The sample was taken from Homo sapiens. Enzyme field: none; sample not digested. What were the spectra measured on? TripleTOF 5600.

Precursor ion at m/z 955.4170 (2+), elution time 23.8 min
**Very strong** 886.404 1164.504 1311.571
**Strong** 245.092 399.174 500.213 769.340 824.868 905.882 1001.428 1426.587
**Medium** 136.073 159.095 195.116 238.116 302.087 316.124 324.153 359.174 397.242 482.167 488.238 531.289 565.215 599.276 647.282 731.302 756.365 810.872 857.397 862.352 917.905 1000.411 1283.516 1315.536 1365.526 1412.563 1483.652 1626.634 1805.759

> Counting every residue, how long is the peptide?
Residues: 16.

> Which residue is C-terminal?
Glycine, i.e. G.

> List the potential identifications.
1) VPSAEDFYDCRVEHWG | 99%

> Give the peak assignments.
  399.174 y3
  886.404 y7
  1001.428 y8
  1164.504 y9
  1311.571 y10
  1426.587 y11
  1626.634 y13
  905.882 y15^2
  599.276 b6
  1283.516 b11
  824.868 b14^2
  917.905 b15^2
  647.282 y10-H2O^2
  136.073 Imm-Y
  159.095 Imm-W

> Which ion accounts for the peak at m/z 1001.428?
m/z 1001.428 is identified as y8, representing the last 8 residues (DCRVEHWG), charge 1+.